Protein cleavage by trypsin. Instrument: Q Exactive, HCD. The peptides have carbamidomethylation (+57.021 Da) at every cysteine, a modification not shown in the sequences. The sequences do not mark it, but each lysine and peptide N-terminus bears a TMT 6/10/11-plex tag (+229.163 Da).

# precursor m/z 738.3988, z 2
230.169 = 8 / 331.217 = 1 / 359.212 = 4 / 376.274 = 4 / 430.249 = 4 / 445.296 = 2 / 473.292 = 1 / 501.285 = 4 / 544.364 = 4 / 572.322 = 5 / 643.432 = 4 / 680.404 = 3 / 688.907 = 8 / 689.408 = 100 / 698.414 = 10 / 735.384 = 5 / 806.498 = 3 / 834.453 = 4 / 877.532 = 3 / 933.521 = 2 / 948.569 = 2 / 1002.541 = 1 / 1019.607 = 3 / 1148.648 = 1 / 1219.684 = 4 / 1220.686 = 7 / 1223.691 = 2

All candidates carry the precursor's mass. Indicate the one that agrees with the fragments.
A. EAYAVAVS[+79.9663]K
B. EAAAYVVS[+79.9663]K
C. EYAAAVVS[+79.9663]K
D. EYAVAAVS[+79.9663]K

B
Matched ions (b and y): 5 for A, 8 for B, 5 for C and 4 for D.

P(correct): 99%
Fragment ions:
230.169 cleaved tag
331.217 a1+
359.212 b1+
376.274 y1+
430.249 b2+
445.296 y2-H3PO4+
473.292 a3+
501.285 b3+
544.364 y3-H3PO4+
572.322 b4+
643.432 y4-H3PO4+
689.408 precursor-H3PO4++
735.384 b5+
806.498 y5-H3PO4+
834.453 b6+
877.532 y6-H3PO4+
933.521 b7+
948.569 y7-H3PO4+
1002.541 b8-H3PO4+
1019.607 y8-H3PO4+